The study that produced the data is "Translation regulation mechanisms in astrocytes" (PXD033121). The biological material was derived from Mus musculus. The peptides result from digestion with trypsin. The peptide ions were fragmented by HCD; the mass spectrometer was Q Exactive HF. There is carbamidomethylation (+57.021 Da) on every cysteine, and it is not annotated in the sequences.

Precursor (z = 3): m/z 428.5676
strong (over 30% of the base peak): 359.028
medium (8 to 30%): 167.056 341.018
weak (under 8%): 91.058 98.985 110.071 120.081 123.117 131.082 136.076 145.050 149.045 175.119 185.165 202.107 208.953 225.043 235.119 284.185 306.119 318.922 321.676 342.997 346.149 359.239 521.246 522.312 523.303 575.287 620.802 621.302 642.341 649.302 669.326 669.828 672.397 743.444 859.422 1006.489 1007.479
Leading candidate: (ac)-GGGHVAQIYAIR, very low, 35%
Assigned peaks: 110.071 [imm(H)]; 136.076 [imm(Y)]; 175.119 [y1]; 359.239 [y3]; 521.246 [b6]; 522.312 [y4]; 649.302 [b7]